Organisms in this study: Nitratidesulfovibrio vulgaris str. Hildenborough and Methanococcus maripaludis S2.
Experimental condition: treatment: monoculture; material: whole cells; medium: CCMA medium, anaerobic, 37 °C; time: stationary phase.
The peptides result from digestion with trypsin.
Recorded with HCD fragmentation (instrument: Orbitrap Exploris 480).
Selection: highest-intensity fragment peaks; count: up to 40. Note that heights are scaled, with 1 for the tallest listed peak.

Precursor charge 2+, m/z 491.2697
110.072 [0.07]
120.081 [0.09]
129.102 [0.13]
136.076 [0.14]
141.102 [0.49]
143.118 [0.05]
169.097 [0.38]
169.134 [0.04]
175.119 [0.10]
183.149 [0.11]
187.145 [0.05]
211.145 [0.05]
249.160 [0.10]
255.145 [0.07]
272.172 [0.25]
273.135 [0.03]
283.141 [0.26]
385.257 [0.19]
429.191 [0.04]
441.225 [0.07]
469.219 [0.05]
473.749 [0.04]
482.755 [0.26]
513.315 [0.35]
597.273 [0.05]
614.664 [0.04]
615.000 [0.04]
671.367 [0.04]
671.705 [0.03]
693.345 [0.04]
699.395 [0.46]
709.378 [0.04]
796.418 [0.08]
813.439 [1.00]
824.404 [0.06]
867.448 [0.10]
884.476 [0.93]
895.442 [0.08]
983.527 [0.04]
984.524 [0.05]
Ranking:
#1 PANWQLPR (0.99)
Modified residues: none | Molecular formula: C45H68N14O11 | Intensity explained: 82% | Organism: Methanococcus maripaludis | Neutral mass: 980.525 Da | Cleavage: one end was not made by the enzyme
Labelled peaks:
175.119,y1
272.172,y2
385.257,y3
513.315,y4
699.395,y5
813.439,y6
884.476,y7
169.097,b2
283.141,b3
469.219,b4
597.273,b5
796.418,y6-NH3
867.448,y7-NH3
141.102,a2
255.145,a3
441.225,a4
482.755,prec-NH3++
183.149,internal LP-CO
211.145,internal LP
429.191,internal NWQ